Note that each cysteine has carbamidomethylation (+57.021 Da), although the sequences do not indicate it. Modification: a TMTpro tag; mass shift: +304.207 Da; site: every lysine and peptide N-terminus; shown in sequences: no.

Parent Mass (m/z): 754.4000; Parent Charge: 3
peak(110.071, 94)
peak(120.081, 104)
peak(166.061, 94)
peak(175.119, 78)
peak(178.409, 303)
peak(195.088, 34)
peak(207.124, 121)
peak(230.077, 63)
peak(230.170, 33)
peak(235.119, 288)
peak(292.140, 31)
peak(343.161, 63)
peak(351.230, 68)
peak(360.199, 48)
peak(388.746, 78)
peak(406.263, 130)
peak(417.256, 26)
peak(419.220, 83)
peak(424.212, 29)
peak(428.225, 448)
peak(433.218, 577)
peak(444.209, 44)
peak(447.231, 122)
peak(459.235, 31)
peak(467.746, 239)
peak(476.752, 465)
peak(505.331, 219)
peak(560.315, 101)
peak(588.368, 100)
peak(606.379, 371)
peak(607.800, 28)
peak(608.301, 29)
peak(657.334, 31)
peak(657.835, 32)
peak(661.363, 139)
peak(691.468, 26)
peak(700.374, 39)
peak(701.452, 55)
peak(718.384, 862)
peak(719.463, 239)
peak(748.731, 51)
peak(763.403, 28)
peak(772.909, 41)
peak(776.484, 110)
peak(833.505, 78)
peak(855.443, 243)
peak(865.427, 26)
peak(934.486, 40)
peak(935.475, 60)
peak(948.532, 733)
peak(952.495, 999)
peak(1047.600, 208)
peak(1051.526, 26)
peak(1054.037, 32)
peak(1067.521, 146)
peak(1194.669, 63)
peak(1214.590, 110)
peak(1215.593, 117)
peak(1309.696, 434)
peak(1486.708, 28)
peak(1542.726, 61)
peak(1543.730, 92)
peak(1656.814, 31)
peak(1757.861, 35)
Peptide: TVTLGGDVFDPHGTLSGGAR
P(correct): 99%
Mods: only the fixed ones
Theoretical neutral mass: 2260.1772 Da
Protein: Structural maintenance of chromosomes protein 2 (SMC2, O95347)
Protein's organism: Homo sapiens
Order not fixed by the main ion series: G17-A19
Marked peaks: 110.07: immonium H, 120.08: immonium F, 175.12: y_1, 195.09: internal-HG, 207.12: internal-PH-CO, 230.08: internal-GGD, 235.12: internal-PH, 292.14: internal-PHG, 343.16: internal-LGGD, 360.20: y_4, 406.26: b_1, 419.22: y_9-H2O²⁺, 428.23: y_9²⁺, 447.23: y_5, 467.75: y_10-H2O²⁺, 476.75: y_10²⁺, 505.33: b_2, 560.32: y_6, 588.37: b_3-H2O, 606.38: b_3, 607.80: y_12²⁺, 608.30: y_12²⁺ isotope, 657.33: y_13²⁺, 657.84: y_13²⁺ isotope, 661.36: y_7, 691.47: a_4, 700.37: y_8-H2O, 701.45: b_4-H2O, 718.38: y_8, 719.46: b_4, 748.73: p-NH3³⁺, 763.40: b_12-H2O²⁺, 776.48: b_5, 833.51: b_6, 855.44: y_9, 934.49: y_10-H2O, 935.48: y_10-NH3, 948.53: b_7, 952.50: y_10, 1047.60: b_8, 1067.52: y_11, 1194.67: b_9, 1214.59: y_12, 1215.59: y_12 isotope, 1309.70: b_10, 1542.73: y_16, 1543.73: y_16 isotope

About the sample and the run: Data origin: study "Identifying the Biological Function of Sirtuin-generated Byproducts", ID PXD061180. The biological source of the sample is Homo sapiens. Sample details: strain: HCT116; material: cell lysate; extract: soluble fraction after 48-58 °C heat gradient; multiplexed treatments: water control, O-acetyl-ADP-ribose, ADP-ribose, nicotinamide, NAD, AMP (1 mM each). Digestion: trypsin. Which instrument and fragmentation? Orbitrap Fusion Lumos and HCD.